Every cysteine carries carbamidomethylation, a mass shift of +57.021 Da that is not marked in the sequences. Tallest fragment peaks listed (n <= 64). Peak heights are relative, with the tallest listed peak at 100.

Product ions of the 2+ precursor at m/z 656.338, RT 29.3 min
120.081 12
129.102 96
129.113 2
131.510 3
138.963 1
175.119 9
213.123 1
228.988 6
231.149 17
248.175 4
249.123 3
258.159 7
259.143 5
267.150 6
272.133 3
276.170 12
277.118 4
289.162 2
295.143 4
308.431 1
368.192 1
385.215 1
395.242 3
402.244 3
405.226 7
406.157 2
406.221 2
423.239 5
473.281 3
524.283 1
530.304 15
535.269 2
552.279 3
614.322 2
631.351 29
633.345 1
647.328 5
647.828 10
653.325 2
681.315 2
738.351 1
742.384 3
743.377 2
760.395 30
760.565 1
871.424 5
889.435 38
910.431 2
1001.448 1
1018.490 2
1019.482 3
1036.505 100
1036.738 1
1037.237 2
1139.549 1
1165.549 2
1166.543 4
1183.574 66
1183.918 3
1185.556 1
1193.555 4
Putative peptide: KFFEETGAINR (confidence 99%)
Molecular formula: C59H90N16O18
Bond coverage: 10 of 10
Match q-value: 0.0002
Order not shown by the fragments: none
Explained peaks: 175.119 [y1] | 289.162 [y2] | 402.244 [y3] | 473.281 [y4] | 530.304 [y5] | 631.351 [y6] | 760.395 [y7] | 889.435 [y8] | 1036.505 [y9] | 1183.574 [y10] | 276.170 [b2] | 423.239 [b3] | 552.279 [b4] | 910.431 [b8] | 272.133 [y2-NH3] | 385.215 [y3-NH3] | 614.322 [y6-NH3] | 742.384 [y7-H2O] | 871.424 [y8-H2O] | 1018.490 [y9-H2O] | 1019.482 [y9-NH3] | 1166.543 [y10-NH3] | 258.159 [b2-H2O] | 259.143 [b2-NH3] | 405.226 [b3-H2O] | 248.175 [a2] | 395.242 [a3] | 524.283 [a4] | 647.328 [precursor-H2O^2] | 647.828 [precursor-NH3^2] | 249.123 [internal FE-CO] | 267.150 [internal FF-CO] | 277.118 [internal FE] | 295.143 [internal FF] | 406.157 [internal FEE] | 120.081 [imm F] | 129.113 [imm R]

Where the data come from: Sample conditions: organism: Metallosphaera javensis and Candidatus Micrarchaeota ARM-1; material: whole cells; treatment: co-culture with symbiont ARM-1. Proteins were proteolysed with trypsin. Recorded with HCD fragmentation (instrument: Orbitrap Exploris 480).